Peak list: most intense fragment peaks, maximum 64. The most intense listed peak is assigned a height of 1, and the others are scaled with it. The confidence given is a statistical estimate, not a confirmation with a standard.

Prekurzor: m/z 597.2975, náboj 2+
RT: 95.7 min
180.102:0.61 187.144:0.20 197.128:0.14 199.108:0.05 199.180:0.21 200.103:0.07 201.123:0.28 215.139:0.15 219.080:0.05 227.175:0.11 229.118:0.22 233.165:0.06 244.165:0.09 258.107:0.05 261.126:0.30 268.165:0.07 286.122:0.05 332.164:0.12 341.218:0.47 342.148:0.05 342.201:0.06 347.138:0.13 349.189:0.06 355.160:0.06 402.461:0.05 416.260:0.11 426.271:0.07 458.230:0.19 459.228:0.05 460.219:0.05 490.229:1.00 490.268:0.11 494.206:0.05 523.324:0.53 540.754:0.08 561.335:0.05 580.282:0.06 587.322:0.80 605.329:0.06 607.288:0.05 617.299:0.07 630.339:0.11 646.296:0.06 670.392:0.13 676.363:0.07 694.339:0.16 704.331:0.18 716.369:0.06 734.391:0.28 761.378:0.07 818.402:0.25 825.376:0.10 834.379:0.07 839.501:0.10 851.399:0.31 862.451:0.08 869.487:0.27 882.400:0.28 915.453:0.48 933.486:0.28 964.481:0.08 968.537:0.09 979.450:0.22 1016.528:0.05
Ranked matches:
1. ITPGMMM(+15.99)GALR | 0.55
2. ITPGMM(+15.99)MGALR | 0.40
Too few site-determining ions to place the modification firmly.
Protein: Dihydroxy-acid dehydratase (ilvD, Q8KER4) | Location: 124-134 | Organism: Chlorobaculum tepidum
Identified fragments for the first candidate:
mz,ion
187.144,a2
197.128,b2-18
215.139,b2
286.122,internal-PGM
416.260,y4
458.230,y9-64(2+)
490.229,y9(2+)
540.754,y10(2+)
630.339,y6-64
694.339,y6
761.378,y7-64
818.402,y8-64
825.376,y7
882.400,y8
915.453,y9-64
979.450,y9
Probably mixed in: IM(+15.99)AQFPPM(+15.99)VK (2+), giving b2 261.126, b3 332.164, b4 460.219, y4 490.268, y5 587.322, b5 607.288, y6 734.391, y7 862.451, y8 933.486

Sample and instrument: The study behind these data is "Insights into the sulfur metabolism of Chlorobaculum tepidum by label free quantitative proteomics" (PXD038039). The material is from Chlorobaculum tepidum TLS. Recorded for this sample: material: whole cell lysate; time: 40 hours post incubation. Digestion: trypsin. Frag. method: HCD.